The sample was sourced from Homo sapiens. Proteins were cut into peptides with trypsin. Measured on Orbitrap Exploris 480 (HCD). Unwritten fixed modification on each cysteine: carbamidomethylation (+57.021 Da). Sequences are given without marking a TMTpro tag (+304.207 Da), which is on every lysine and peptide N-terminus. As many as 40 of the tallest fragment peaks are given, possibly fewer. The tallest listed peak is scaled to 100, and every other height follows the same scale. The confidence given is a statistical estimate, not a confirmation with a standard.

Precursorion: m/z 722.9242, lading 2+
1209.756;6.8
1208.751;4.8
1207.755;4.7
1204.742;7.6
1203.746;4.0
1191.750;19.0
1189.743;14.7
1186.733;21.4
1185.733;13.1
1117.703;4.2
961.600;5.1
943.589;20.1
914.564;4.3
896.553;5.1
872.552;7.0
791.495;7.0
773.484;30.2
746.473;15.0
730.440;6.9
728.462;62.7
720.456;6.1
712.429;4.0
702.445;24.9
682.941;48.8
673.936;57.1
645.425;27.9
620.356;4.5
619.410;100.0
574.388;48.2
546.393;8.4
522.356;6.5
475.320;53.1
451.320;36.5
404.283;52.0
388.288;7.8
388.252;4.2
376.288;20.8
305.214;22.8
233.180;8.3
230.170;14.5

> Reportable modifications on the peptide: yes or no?
Yes. What should be reported: phosphorylation on T5.

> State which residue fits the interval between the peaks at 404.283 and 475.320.
The two peaks differ by 71.037; this matches alanine (A), residue mass 71.037.

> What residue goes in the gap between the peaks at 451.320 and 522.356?
Delta = 71.036; match: alanine (A) (residue mass 71.037).

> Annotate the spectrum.
451.320 y(1) +K, 522.356 y(2) +A, 619.410 y(3) +P, 404.283 b(1) +V, 475.320 b(2) +A, 574.388 b(3) +V, 645.425 b(4) +A, 702.445 y(4)-H3PO4, 773.484 y(5)-H3PO4, 872.552 y(6)-H3PO4, 943.589 y(7)-H3PO4, 728.462 b(5)-H3PO4, 896.553 b(7)-H3PO4, 376.288 a(1), 546.393 a(3), 673.936 prec-H3PO4^2, 305.214 cleaved tag

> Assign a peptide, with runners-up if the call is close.
VAVAT[Phospho]PAK - almost certain

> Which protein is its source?
Nucleolin (NCL, P19338), residues 72 to 79.

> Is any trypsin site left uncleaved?
No missed cleavages.

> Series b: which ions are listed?
b1, b2, b3 and b4.

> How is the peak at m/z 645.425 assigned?
What appears at m/z 645.425 is b(4), namely the first 4 residues (VAVA), charge 1+.